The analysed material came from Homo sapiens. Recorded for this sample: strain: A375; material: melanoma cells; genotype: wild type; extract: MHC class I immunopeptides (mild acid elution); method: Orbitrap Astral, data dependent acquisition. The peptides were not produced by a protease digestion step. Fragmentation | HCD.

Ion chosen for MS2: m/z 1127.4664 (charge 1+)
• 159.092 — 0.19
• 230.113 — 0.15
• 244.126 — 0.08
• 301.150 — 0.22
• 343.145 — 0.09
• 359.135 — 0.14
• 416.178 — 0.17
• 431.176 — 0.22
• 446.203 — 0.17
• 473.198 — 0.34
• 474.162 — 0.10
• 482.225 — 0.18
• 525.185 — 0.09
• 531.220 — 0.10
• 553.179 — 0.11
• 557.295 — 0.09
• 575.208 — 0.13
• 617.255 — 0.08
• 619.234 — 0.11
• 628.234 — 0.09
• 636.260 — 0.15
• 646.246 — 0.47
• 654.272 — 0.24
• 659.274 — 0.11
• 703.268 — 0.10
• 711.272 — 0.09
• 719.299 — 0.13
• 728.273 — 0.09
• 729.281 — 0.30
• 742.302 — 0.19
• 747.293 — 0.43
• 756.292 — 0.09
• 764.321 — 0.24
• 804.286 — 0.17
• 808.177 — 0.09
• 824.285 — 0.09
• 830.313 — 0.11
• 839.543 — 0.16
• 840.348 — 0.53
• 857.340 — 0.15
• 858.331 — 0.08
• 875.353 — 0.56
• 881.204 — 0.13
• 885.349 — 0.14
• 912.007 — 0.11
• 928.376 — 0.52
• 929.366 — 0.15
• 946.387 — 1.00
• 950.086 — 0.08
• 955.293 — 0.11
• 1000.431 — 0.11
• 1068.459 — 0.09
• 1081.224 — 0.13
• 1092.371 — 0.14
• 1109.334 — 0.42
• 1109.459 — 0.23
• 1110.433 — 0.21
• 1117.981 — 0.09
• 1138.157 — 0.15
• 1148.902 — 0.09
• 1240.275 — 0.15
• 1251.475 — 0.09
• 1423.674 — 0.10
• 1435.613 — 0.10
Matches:
1. ATDWGDTQAY [almost certain]
Mods: none
Mass error: +2.1 ppm
Share of listed intensity explained: 55%
Protein match: Uridine diphosphate glucose pyrophosphatase NUDT22 (NUDT22, Q9BRQ3)
Neutral mass: 1126.459 Da
Assigned peaks:
• 159.092 — 0.19 = imm W
• 230.113 — 0.15 = int. TQ
• 244.126 — 0.08 = unassigned
• 301.150 — 0.22 = int. TQA
• 343.145 — 0.09 = unassigned
• 359.135 — 0.14 = int. DWG
• 416.178 — 0.17 = int. DTQA
• 431.176 — 0.22 = unassigned
• 446.203 — 0.17 = unassigned
• 473.198 — 0.34 = unassigned
• 474.162 — 0.10 = int. DWGD
• 482.225 — 0.18 = y4
• 525.185 — 0.09 = unassigned
• 531.220 — 0.10 = b5
• 553.179 — 0.11 = unassigned
• 557.295 — 0.09 = unassigned
• 575.208 — 0.13 = unassigned
• 617.255 — 0.08 = unassigned
• 619.234 — 0.11 = unassigned
• 628.234 — 0.09 = b6-H2O
• 636.260 — 0.15 = y6-H2O
• 646.246 — 0.47 = b6
• 654.272 — 0.24 = y6
• 659.274 — 0.11 = unassigned
• 703.268 — 0.10 = unassigned
• 711.272 — 0.09 = unassigned
• 719.299 — 0.13 = a7
• 728.273 — 0.09 = unassigned
• 729.281 — 0.30 = b7-H2O
• 742.302 — 0.19 = unassigned
• 747.293 — 0.43 = b7
• 756.292 — 0.09 = unassigned
• 764.321 — 0.24 = unassigned
• 804.286 — 0.17 = unassigned
• 808.177 — 0.09 = unassigned
• 824.285 — 0.09 = unassigned
• 830.313 — 0.11 = unassigned
• 839.543 — 0.16 = unassigned
• 840.348 — 0.53 = y7
• 857.340 — 0.15 = b8-H2O
• 858.331 — 0.08 = b8-NH3
• 875.353 — 0.56 = b8
• 881.204 — 0.13 = unassigned
• 885.349 — 0.14 = unassigned
• 912.007 — 0.11 = unassigned
• 928.376 — 0.52 = b9-H2O
• 929.366 — 0.15 = b9-NH3
• 946.387 — 1.00 = b9
• 950.086 — 0.08 = unassigned
• 955.293 — 0.11 = unassigned
• 1000.431 — 0.11 = unassigned
• 1068.459 — 0.09 = unassigned
• 1081.224 — 0.13 = unassigned
• 1092.371 — 0.14 = unassigned
• 1109.334 — 0.42 = unassigned
• 1109.459 — 0.23 = parent-H2O
• 1110.433 — 0.21 = parent-NH3
• 1117.981 — 0.09 = unassigned
• 1138.157 — 0.15 = unassigned
• 1148.902 — 0.09 = unassigned
• 1240.275 — 0.15 = unassigned
• 1251.475 — 0.09 = unassigned
• 1423.674 — 0.10 = unassigned
• 1435.613 — 0.10 = unassigned